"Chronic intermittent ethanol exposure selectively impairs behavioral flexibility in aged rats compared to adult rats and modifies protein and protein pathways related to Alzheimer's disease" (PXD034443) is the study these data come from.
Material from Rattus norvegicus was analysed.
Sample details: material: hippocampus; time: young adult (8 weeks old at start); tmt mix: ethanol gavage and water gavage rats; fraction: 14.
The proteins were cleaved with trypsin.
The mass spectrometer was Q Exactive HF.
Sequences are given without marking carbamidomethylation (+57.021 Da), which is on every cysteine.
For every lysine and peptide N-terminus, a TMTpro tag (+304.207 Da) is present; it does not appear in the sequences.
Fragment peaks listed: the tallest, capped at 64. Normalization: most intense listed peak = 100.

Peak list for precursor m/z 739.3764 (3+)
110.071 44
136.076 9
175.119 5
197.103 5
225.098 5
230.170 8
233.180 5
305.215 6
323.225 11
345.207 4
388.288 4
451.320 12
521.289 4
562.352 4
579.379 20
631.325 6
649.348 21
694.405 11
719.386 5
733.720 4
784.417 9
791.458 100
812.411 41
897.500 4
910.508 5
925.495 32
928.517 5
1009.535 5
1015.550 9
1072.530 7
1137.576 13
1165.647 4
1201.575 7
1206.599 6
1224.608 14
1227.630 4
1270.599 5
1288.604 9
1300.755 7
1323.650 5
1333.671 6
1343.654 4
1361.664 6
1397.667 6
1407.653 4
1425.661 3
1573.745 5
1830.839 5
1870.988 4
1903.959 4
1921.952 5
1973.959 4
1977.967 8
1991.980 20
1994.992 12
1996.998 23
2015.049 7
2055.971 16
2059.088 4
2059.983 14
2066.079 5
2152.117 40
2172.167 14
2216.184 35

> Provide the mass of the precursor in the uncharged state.
2215.107 Da, obtained as 3 × (m/z − 1.00728).

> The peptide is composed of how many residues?
Residue count: 13.

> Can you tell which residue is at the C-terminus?
Lysine [K].

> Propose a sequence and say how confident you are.
ESQYLM(ox)ESHPDQK 0.99

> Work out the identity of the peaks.
  110.071 Imm-H
  136.076 Imm-Y
  197.103 internal SH-CO
  225.098 internal SH
  305.215 whole tag
  451.320 y1
  521.289 b2
  562.352 y2-NH3
  579.379 y2
  649.348 b3
  694.405 y3
  784.417 a4
  791.458 y4
  812.411 b4
  897.500 a5
  910.508 y5-H2O
  925.495 b5
  928.517 y5
  1015.550 y6
  1072.530 b6
  1137.576 b7-CH4SO
  1201.575 b7
  1224.608 b8-CH4SO
  1227.630 y8-CH4SO
  1270.599 b8-H2O
  1288.604 b8
  1361.664 b9-CH4SO
  1397.667 a9
  1407.653 b9-H2O
  1425.661 b9
  1573.745 b11-CH4SO

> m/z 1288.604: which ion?
Assignment for m/z 1288.604: b8, i.e. the first 8 residues (ESQYLMES), charge 1+.

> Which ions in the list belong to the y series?
y1, y2, y3, y4, y5 and y6.